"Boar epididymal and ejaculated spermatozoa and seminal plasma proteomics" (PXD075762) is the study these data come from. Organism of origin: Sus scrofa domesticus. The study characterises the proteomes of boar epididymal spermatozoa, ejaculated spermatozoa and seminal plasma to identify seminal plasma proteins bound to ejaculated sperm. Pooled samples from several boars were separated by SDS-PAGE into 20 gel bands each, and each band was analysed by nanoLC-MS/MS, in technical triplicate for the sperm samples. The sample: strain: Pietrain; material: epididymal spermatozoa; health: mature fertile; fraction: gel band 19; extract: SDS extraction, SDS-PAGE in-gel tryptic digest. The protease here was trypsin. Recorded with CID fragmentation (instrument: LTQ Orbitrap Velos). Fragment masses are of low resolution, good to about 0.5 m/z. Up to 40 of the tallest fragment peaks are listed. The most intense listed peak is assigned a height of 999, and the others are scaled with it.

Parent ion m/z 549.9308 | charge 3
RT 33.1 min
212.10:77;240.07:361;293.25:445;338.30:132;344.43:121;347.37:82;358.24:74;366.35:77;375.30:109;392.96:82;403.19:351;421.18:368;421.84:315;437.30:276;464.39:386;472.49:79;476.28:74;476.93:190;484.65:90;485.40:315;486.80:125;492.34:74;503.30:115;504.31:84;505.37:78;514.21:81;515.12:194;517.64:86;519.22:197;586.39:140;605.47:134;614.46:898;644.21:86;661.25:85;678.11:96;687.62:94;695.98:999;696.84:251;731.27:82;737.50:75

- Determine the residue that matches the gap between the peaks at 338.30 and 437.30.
  Peak-to-peak difference 99.00; matches valine (V), residue mass 99.07.

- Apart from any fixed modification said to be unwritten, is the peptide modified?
  The answer is no.

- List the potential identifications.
  1. EQYEEQGPHIVYR	99%

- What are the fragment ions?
  240.07 b2-H2O, 338.30 y2, 344.43 y5²⁺, 392.96 y6²⁺, 403.19 b3-H2O, 421.18 b3 or y7²⁺, 437.30 y3, 464.39 y11³⁺, 472.49 b8-H2O²⁺, 476.28 y8-H2O²⁺, 485.40 y8²⁺, 614.46 y10²⁺, 661.25 b5-H2O, 687.62 y5 or y11-NH3²⁺, 695.98 y11²⁺, 737.50 b12²⁺

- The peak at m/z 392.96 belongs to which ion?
  Peak at m/z 392.96, assigned y6²⁺: the last 6 residues (PHIVYR), charge 2+.

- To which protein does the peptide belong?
  Actin like 9 (ACTL9, A0A4X1VLN3), residues 401 to 413.

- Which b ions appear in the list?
  b12.

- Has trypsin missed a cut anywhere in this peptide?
  Zero.